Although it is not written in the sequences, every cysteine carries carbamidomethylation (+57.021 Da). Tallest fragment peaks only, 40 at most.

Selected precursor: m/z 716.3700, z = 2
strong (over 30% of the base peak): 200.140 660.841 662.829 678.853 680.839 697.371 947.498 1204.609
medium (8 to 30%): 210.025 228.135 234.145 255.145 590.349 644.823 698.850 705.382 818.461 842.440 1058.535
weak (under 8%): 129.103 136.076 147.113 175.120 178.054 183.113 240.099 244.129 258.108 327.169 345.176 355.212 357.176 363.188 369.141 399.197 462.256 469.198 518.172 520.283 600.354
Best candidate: NIEQELDKVESK (high)
PTMs: none
Molecular formula: C60H102N16O24
Backbone bonds with an ion: 10 of 11
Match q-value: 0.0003
From protein: Mitochondrial proton/calcium exchanger protein (CHLRE_15g639150v5, A0A2K3CWS2)
Taxon: Chlamydomonas reinhardtii
Observed mass: 1430.725 Da
Residues whose order the peaks leave open: N1-I2
Labelled peaks:
| m/z | ion |
|---|---|
| 1204.609 | y10 |
| 947.498 | y8 |
| 200.140 | a2 |
| 1058.535 | y9-NH3 |
| 818.461 | y7 |
| 705.382 | y6 |
| 590.349 | y5 |
| 228.135 | b2 |
| 234.145 | y2 |
| 129.103 | y1-H2O |
| 357.176 | b3 |
| 462.256 | y4 |
| 363.188 | y3 |
| 345.176 | y3-H2O |
| 147.113 | y1 |

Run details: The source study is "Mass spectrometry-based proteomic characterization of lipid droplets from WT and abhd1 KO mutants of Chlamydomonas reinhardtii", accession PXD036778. This one is from Chlamydomonas reinhardtii. Lipid droplets were isolated from nitrogen-starved Chlamydomonas reinhardtii wild type and two abhd1 insertional knockout mutants. Label-free proteomics compares the LD protein composition between the mutants and wild type, with three replicates each. Conditions of this sample: material: isolated lipid droplets; treatment: nitrogen starvation; genotype: wild type. Proteolysis: trypsin. The mass spectrometer used for acquisition was Q Exactive HF.